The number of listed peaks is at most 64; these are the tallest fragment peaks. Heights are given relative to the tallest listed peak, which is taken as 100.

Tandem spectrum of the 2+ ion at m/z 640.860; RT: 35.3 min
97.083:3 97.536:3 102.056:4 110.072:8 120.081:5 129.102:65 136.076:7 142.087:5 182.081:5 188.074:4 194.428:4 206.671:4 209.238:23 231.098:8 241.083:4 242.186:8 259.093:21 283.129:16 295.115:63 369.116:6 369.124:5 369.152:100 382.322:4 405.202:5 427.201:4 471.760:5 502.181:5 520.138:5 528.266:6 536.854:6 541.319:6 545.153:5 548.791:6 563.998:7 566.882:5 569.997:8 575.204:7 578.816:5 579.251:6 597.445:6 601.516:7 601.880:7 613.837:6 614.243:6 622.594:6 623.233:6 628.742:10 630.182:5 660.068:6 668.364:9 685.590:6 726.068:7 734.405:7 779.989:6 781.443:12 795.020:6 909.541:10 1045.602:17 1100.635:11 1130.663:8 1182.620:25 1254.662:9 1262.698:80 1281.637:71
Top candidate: EELKLKEKTY
Conf.: probable
Mods: none | Chemical formula: C58H97N13O19 | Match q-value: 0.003 | Source protein: Phosphatidylinositol-3,5-bisphosphate 3-phosphatase MTMR6 (MTMR6, Q9Y217) | Residues: 446-455 | Observed mass: 1279.705 Da | Residues the ladder does not order: K6-K8
Fragment assignments: 182.081 y1; 283.129 y2; 668.364 y5; 781.443 y6; 909.541 y7; 259.093 b2; 241.083 b2-H2O; 541.319 b9-H2O^2+; 102.056 a1; 231.098 a2; 136.076 imm(Y)

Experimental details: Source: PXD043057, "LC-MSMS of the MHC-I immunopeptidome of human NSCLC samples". Taxon: Homo sapiens. The sample: material: lung tumor tissue; clinical group: non-small cell lung carcinoma; extract: MHC class I immunoprecipitation (W6/32), eluted peptides. Which protease was used? None; the peptides were measured undigested. MS instrument: orbitrap.